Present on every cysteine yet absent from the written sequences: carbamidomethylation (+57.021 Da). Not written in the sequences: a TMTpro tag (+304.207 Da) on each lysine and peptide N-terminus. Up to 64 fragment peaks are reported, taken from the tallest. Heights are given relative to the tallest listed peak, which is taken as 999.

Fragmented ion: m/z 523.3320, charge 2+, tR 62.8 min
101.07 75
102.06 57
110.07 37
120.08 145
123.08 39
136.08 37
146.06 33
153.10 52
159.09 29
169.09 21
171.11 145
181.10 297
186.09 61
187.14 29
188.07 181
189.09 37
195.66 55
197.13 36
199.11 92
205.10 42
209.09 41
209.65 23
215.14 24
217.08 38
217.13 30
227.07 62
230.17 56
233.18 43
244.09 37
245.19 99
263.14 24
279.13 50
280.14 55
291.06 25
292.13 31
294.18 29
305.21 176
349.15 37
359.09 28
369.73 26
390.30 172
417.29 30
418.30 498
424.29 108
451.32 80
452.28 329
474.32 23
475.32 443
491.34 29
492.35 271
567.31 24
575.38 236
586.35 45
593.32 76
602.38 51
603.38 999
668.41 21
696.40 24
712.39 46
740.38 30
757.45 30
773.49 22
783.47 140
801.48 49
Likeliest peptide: IGQPTLL
Reliability: 70%
Could also be: n/a
Peak identities: [(101.07, "imm(Q)"), (171.11, "internal-PT-CO"), (181.10, "internal-PT-H2O"), (186.09, "internal-GQ"), (187.14, "internal-TL-CO"), (197.13, "internal-TL-H2O"), (199.11, "internal-PT"), (215.14, "internal-TL"), (245.19, "y(2)"), (305.21, "whole tag"), (390.30, "a(1)"), (418.30, "b(1)"), (475.32, "b(2)"), (575.38, "a(3)"), (586.35, "b(3)-NH3"), (603.38, "b(3)"), (773.49, "a(5)"), (783.47, "b(5)-H2O"), (801.48, "b(5)")]

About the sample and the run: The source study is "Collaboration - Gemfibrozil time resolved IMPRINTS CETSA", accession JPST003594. Source organism: Homo sapiens. Digestion protease: trypsin. Note that the data were acquired on Q Exactive with HCD fragmentation.